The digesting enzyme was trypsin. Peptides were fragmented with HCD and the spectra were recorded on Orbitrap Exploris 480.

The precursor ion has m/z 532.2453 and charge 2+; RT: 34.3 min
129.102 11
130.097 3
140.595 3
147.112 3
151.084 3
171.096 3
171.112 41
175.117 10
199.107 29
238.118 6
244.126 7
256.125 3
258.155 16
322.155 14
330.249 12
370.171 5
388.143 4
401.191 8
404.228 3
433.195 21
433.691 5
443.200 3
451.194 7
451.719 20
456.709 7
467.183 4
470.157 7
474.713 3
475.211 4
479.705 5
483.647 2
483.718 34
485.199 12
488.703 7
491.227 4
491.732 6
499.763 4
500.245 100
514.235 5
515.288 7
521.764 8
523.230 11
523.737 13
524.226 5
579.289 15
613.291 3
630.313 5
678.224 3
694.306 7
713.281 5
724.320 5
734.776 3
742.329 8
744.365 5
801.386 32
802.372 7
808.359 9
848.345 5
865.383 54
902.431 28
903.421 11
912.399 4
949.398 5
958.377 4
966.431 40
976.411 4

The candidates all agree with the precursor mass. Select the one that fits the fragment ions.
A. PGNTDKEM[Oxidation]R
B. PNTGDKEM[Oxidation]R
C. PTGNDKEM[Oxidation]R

Option: C; peptide: PTGNDKEM[Oxidation]R.

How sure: 99%
Peak annotations: 171.112 [a2]; 175.117 [y1]; 199.107 [b2]; 238.118 [b3-H2O]; 244.126 [int DK]; 256.125 [b3]; 258.155 [y2-CH4SO]; 322.155 [y2]; 370.171 [b4]; 388.143 [int TGND]; 401.191 [y7-CH4SO^2]; 433.195 [y7^2]; 451.194 [y3]; 451.719 [y8-CH4SO^2]; 467.183 [b5-H2O]; 474.713 [y8-H2O^2]; 475.211 [y8-NH3^2]; 483.718 [y8^2]; 485.199 [b5]; 500.245 [precursor-CH4SO^2]; 515.288 [y4-CH4SO]; 523.230 [precursor-H2O^2]; 523.737 [precursor-NH3^2]; 579.289 [y4]; 613.291 [b6]; 694.306 [y5]; 724.320 [b7-H2O]; 742.329 [b7]; 744.365 [y6-CH4SO]; 801.386 [y7-CH4SO]; 808.359 [y6]; 848.345 [y7-NH3]; 865.383 [y7]; 902.431 [y8-CH4SO]; 949.398 [y8-NH3]; 966.431 [y8]